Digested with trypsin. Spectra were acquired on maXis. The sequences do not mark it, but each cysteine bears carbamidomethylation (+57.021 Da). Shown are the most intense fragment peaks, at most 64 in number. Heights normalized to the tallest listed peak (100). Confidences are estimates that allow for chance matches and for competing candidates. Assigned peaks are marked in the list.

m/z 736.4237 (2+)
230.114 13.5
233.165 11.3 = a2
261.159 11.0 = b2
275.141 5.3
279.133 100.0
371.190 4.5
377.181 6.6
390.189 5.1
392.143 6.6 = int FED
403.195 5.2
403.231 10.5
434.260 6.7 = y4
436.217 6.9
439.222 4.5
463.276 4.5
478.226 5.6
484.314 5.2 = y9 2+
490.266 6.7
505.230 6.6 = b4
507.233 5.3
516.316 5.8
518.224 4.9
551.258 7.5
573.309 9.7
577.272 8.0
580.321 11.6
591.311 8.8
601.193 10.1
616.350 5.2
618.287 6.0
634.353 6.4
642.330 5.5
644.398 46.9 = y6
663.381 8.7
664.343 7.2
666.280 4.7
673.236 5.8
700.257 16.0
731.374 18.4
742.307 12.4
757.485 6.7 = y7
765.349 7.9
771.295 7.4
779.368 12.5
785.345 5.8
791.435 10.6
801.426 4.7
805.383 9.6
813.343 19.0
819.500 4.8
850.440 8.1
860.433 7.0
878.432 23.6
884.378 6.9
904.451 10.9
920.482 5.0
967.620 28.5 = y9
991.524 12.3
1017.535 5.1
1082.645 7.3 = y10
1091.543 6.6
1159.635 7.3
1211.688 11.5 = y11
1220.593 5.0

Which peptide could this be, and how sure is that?
LFEDPLIPLSSIK (0.99)

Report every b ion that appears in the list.
b2 and b4.

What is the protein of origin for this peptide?
Ubiquitin carboxyl-terminal hydrolase 5 (UBP5, O22207), residues 561 to 573 (other genes whose proteins hold it: 1).